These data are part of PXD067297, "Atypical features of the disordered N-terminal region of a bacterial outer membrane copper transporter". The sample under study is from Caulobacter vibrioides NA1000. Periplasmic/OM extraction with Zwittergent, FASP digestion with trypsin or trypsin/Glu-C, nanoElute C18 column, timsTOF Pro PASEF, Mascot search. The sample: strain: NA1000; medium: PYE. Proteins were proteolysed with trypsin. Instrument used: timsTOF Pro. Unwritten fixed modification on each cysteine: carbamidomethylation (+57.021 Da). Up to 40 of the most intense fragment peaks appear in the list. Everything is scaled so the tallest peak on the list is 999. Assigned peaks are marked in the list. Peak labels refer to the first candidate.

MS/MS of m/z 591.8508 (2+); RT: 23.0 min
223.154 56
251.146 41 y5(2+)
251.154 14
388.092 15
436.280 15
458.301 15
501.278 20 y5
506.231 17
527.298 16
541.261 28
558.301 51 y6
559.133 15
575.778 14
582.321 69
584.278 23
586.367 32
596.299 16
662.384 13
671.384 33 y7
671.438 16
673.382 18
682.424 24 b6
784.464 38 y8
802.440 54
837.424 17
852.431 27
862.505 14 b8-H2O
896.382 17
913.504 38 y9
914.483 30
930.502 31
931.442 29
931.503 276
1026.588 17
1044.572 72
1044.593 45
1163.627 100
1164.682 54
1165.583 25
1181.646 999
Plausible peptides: {"LRELIGPTAGR": "probable"}
Elemental formula: C51H91N17O15
Calculated monoisotopic mass: 1181.6881 Da
Error: -0.9 ppm
Intensity explained: 11%
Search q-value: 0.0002
Protein's organism: Caulobacter vibrioides
Neutral mass: 1181.687 Da
Residues the ladder does not order: L1-R2, P7-R11